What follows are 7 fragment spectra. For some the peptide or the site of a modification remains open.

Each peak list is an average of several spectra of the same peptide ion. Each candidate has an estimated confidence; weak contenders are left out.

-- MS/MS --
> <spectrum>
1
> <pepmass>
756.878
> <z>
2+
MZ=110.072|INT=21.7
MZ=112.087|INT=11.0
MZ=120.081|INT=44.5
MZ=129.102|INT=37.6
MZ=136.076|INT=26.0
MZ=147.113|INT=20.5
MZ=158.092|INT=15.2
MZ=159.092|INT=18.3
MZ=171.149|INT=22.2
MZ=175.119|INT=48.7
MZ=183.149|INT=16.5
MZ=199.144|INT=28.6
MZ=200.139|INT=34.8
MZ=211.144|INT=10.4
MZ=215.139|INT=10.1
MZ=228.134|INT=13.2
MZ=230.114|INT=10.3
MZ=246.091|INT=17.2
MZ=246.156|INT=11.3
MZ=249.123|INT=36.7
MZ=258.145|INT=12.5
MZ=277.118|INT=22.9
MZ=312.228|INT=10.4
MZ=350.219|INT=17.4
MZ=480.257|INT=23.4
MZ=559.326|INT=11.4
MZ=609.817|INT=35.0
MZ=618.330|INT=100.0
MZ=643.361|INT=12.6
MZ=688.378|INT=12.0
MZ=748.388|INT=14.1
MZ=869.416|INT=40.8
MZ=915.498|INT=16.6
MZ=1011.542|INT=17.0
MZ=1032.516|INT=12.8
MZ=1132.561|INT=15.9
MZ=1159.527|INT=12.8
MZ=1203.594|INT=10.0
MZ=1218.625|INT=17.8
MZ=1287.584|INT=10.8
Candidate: FEPIR[+0.9840]PYEFTGR
Confidence: highly likely
Competing matches: -
Assignments: y1 (175.119) | y4 (480.257) | y7 (869.416) | b2 (277.118) | y1-NH3 (158.092) | y10-H2O (1218.625) | y10-H2O++ (609.817) | a2 (249.123) | prec-NH3++ (748.388) | R-NH3 immonium (112.087) | F immonium (120.081) | Y immonium (136.076)

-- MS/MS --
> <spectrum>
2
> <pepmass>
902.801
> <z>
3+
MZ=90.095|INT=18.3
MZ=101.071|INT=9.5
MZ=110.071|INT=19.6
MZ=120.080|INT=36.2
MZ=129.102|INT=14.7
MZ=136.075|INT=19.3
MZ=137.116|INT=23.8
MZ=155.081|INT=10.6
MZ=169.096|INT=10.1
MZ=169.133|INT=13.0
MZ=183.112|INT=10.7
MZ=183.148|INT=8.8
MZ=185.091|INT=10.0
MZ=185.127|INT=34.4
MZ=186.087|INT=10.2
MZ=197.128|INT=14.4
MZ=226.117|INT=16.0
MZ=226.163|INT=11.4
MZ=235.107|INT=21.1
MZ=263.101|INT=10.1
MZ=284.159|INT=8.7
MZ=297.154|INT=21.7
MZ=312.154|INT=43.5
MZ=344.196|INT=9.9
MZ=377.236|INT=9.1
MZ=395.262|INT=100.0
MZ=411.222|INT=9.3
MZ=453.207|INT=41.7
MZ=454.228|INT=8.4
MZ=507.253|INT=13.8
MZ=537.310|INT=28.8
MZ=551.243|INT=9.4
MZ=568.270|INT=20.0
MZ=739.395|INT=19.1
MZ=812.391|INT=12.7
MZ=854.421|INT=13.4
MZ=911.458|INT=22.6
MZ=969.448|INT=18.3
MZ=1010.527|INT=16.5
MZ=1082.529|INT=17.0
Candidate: PAIGDNPF[+0.9840]VVVLPDVVIDDASADPLR[+0.9840]
Confidence: about even
Competing matches: -
Assignments: b2 (169.096) | b5 (454.228) | b6 (568.270) | b6-NH3 (551.243) | F immonium (120.080)

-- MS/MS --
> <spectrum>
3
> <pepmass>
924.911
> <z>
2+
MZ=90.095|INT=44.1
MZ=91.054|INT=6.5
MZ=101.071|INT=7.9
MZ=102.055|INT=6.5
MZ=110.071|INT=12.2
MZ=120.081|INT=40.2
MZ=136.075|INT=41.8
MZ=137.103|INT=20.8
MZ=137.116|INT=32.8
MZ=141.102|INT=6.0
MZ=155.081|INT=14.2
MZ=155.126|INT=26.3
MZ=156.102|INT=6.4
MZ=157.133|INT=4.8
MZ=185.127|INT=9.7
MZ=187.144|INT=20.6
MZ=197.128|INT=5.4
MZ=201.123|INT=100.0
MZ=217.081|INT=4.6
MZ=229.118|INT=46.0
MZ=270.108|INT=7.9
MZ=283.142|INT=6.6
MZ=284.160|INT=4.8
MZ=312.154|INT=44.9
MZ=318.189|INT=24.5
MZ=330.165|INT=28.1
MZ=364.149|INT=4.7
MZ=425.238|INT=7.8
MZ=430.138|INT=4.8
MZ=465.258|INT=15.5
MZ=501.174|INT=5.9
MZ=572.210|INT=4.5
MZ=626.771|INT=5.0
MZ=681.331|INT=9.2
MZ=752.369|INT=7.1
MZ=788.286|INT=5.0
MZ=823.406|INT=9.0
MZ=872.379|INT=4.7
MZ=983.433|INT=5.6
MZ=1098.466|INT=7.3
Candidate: DITLAM[+57.0215]DC[+57.0215]AASE[+57.0215]FYK
Confidence: less likely
Competing matches: DITLAM[+57.0215]D[+57.0215]C[+57.0215]AASEFYK (less likely); DITLAM[+57.0215]DC[+57.0215]AASEFYK[+57.0215] (less likely)
Assignments (top candidate): b2 (229.118) | b3 (330.165) | b3-H2O (312.154) | b4-H2O (425.238) | a2 (201.123) | int(LA-CO) (157.133) | int(LA) (185.127) | F immonium (120.081) | Y immonium (136.075)

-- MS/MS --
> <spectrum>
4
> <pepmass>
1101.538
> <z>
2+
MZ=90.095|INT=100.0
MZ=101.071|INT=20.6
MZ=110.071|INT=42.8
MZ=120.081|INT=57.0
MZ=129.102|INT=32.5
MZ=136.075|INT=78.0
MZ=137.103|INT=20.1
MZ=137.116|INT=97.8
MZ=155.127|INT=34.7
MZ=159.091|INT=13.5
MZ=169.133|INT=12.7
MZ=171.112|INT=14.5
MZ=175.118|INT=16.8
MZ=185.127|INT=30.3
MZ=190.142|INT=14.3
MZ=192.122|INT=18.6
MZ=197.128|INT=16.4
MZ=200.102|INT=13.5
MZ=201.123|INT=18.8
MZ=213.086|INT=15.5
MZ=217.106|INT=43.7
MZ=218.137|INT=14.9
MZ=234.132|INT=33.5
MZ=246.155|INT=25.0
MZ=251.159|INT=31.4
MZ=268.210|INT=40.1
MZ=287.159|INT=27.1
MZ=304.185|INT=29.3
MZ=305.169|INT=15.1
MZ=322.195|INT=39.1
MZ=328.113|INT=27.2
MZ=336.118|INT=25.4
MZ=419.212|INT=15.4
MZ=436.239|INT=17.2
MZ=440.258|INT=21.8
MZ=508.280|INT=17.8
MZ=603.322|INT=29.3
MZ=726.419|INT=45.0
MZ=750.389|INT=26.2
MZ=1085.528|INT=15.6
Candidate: NK[+8.0142]ANPDDTFEAQLFYGDLK[+8.0142]
Confidence: highly likely
Competing matches: -
Assignments: y1 (155.127) | y2 (268.210) | y4 (440.258) | y5 (603.322) | y6 (750.389) | b2 (251.159) | b3 (322.195) | b4 (436.239) | y1-H2O (137.116) | b2-NH3 (234.132) | b3-H2O (304.185) | b3-NH3 (305.169) | b4-NH3 (419.212) | int(PDD) (328.113) | int(YGD) (336.118) | Q immonium (101.071) | F immonium (120.081) | Y immonium (136.075)

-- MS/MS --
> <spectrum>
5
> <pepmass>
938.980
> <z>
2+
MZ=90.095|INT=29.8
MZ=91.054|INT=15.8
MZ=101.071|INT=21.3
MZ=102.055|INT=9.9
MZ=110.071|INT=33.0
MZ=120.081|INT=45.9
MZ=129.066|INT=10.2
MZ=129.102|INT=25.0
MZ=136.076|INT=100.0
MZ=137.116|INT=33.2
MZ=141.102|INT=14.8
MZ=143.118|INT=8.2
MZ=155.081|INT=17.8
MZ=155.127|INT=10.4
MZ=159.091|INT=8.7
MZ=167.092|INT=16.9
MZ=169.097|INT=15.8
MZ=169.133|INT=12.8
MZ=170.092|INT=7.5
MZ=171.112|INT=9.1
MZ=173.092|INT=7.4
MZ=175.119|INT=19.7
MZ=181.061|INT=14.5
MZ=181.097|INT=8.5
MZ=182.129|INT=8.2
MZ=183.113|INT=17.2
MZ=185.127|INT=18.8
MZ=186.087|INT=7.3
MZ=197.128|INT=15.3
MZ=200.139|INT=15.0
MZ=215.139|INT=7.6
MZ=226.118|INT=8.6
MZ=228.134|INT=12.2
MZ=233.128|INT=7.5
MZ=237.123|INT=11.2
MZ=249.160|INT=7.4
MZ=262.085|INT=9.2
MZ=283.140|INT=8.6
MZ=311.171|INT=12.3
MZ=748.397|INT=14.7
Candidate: QVTYQNLSEADFAAALK[+8.0142]
Confidence: about even
Competing matches: -
Assignments: y1 (155.127) | b2 (228.134) | y1-H2O (137.116) | b3-H2O (311.171) | a1 (101.071) | a2 (200.139) | E immonium (102.055) | F immonium (120.081) | Y immonium (136.076)

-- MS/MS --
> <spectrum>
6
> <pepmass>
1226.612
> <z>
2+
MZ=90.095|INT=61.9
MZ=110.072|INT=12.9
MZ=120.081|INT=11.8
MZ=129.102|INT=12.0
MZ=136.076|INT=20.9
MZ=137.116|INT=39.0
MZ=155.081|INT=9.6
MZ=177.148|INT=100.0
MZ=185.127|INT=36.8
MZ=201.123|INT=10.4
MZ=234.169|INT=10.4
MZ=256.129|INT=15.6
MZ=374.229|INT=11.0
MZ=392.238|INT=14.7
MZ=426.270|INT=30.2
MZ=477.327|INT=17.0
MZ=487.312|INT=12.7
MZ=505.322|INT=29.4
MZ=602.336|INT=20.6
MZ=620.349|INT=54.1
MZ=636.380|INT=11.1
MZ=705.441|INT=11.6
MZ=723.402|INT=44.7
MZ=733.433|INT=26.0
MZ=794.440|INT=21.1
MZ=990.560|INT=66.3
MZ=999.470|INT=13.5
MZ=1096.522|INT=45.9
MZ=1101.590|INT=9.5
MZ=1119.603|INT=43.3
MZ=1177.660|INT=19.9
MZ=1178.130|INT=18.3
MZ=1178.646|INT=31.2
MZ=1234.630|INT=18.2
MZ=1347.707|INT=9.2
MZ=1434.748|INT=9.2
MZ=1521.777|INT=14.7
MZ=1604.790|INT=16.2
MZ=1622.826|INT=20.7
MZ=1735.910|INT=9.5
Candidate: IK[+58.0055]LSGELPSPLNPPPGC[+58.0055]AFNAR[+58.0055]
Confidence: about even
Competing matches: ITRPDYGDMLKRGIGYTPENR (less likely)
Assignments (top candidate): b21-H2O++ (1101.590) | F immonium (120.081)

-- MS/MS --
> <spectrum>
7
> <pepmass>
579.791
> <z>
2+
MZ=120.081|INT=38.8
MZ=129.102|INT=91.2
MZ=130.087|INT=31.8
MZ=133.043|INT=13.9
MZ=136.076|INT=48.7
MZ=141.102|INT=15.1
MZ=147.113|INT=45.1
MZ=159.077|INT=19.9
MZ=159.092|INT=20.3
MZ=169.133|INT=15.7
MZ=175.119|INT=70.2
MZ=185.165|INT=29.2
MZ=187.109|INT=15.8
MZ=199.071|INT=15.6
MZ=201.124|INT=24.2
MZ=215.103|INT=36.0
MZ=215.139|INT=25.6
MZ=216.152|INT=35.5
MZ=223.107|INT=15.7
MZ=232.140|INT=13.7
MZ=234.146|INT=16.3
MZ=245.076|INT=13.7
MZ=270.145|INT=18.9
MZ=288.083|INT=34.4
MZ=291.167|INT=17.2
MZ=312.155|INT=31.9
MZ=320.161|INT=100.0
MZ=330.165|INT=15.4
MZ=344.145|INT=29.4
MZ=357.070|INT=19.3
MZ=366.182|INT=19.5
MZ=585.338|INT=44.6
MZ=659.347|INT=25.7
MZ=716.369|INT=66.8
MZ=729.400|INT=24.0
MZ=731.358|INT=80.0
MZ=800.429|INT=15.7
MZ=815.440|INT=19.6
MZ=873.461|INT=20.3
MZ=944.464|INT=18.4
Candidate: VDEVGGE[+57.0215]ALGR
Confidence: almost certain
Competing matches: -
Assignments: y1 (175.119) | y2 (232.140) | y6 (659.347) | y7 (716.369) | y8 (815.440) | b2 (215.103) | b3 (344.145) | a2 (187.109)

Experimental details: Sample origin: Escherichia coli. The data were collected using HCD fragmentation.